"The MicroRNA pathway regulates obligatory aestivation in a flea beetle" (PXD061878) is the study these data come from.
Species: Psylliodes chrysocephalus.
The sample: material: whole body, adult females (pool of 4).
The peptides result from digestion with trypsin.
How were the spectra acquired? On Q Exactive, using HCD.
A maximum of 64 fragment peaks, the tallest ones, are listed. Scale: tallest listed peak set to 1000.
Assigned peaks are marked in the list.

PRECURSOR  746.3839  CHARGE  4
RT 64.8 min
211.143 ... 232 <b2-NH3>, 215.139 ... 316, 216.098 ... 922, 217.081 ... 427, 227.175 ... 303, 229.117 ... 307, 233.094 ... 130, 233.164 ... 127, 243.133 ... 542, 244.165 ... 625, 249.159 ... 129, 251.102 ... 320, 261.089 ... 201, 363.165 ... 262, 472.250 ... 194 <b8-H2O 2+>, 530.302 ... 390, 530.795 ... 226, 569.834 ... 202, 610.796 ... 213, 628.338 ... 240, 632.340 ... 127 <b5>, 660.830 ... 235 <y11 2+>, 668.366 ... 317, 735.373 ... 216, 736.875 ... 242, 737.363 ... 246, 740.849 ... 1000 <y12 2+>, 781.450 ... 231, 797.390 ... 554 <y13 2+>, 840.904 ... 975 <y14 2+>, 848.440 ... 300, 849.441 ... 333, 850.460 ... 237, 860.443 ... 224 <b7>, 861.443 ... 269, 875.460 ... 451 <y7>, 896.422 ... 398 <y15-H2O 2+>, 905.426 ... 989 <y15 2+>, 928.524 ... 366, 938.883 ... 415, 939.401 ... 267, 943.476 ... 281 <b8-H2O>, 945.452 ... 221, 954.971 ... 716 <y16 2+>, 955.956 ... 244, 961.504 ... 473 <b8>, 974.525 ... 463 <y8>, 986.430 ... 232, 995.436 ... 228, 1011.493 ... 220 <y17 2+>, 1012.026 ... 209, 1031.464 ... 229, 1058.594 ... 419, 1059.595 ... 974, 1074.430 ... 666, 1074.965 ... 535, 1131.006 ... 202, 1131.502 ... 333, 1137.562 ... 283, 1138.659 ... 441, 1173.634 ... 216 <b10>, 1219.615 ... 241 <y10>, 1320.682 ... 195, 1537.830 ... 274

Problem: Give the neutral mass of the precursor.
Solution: 2981.506 Da, where the mass equals 4 times (m/z − 1.00728).

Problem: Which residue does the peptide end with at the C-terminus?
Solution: That is arginine (R).

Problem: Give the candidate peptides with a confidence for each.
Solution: VKEFQVETIVESLC(cam)TNMVSDKEQLR (prob. 90%)

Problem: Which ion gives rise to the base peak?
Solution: What appears at m/z 740.849 is y12 2+, namely the last 12 residues (CTNMVSDKEQLR), charge 2+.

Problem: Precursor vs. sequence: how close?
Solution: Theory gives m/z 746.3782; the error is then +7.6 ppm.

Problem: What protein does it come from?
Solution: Uncharacterized protein (PSYICH_LOCUS4608, A0A9P0G9U7), residues 1958 to 1982.

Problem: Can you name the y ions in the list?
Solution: y7, y8, y10, y11, y12, y13, y14, y15, y16 and y17.